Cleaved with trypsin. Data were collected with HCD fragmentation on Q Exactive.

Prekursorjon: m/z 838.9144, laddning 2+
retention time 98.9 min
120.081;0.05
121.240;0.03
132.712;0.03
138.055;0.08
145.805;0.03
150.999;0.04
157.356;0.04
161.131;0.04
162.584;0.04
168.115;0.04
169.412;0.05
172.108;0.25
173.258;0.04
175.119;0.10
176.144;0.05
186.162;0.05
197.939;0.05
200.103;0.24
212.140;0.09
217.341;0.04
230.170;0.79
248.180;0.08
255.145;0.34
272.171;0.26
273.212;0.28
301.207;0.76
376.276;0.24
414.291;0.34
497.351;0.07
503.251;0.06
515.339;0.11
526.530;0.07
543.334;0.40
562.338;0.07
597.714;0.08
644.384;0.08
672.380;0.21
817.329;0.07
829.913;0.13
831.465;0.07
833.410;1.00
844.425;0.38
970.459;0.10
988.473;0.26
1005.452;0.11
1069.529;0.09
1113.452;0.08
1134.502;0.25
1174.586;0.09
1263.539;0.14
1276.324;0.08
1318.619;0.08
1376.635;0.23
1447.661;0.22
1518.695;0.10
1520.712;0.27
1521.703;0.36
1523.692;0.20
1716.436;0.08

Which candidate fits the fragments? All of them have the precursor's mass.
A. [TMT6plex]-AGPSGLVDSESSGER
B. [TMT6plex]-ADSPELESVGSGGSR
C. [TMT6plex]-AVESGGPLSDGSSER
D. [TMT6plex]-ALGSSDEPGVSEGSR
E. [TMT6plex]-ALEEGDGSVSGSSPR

E
Matches among the b and y ions: 3 for A, 4 for B, 3 for C, 5 for D and 16 for E.

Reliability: secure
Peak assignments:
ion	m/z
y1	175.119
cleaved tag	230.170
y2-NH3	255.145
y2	272.171
a1	273.212
b1	301.207
b2	414.291
y5	503.251
a3	515.339
b3	543.334
a4	644.384
b4	672.380
precursor-H2O 2+	829.913
y9	833.410
b6	844.425
b8-H2O	970.459
b8	988.473
y11	1005.452
b9-H2O	1069.529
y12	1134.502
b10	1174.586
y13	1263.539
b12	1318.619
y14	1376.635